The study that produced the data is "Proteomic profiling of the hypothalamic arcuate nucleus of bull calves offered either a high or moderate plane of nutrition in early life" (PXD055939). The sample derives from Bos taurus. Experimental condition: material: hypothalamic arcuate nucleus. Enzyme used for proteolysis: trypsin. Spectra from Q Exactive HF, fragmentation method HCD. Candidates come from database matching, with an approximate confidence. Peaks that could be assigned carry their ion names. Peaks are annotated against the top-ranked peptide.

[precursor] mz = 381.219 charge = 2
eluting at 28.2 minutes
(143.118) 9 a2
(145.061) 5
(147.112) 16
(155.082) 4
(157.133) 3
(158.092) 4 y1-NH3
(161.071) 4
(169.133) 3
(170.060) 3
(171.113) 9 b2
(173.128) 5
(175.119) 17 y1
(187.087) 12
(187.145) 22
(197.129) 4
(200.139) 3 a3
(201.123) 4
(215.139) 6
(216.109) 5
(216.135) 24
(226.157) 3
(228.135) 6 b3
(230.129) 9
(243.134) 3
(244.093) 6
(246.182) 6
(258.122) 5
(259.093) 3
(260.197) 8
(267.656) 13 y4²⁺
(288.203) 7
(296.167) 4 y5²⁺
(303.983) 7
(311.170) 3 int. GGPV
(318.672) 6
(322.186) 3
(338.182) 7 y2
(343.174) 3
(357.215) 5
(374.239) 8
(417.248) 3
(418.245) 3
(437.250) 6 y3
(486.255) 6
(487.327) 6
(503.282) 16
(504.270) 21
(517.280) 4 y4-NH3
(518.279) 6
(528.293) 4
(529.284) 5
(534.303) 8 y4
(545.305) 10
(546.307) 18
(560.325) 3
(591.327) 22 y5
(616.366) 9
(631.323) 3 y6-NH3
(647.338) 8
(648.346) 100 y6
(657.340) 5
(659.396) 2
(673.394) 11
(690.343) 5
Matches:
- IGGPVYR	confident, 99%
Mods: none | Chemical formula: C35H56N10O9 | Bonds covered: 6 of 6 | Protein: Phosphoribosylformylglycinamidine synthase (PFAS, F1N4K1) | Observed mass: 760.423 Da | Residues whose order the peaks leave open: none